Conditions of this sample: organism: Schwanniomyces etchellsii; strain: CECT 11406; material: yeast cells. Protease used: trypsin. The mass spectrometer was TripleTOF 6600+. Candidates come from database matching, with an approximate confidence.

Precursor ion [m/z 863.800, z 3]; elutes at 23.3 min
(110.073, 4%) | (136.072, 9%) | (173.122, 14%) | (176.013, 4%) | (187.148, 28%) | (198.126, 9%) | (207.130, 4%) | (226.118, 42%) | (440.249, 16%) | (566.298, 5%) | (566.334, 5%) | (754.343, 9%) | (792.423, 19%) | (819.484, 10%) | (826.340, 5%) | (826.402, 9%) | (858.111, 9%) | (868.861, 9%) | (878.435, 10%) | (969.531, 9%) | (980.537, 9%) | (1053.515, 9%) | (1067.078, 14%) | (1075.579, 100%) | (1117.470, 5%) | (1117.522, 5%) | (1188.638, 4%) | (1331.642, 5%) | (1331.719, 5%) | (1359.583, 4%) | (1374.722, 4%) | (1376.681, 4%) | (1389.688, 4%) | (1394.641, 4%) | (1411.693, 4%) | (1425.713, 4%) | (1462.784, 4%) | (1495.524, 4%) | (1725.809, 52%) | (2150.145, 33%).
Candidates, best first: {"TIPQPPGFVVGTVNEAYVHPKPNK": "60%", "something unlisted": "40%"}
Precursor neutral mass: 2588.378 Da
What each peak is:
imm. H 110.07
b4 440.25
y5-NH3 566.33
y22^3 792.42
y7 819.48
p-NH3^3 858.11
y18-H2O^2 969.53
y20-NH3^2 1067.08
y20^2 1075.58
y20 2150.15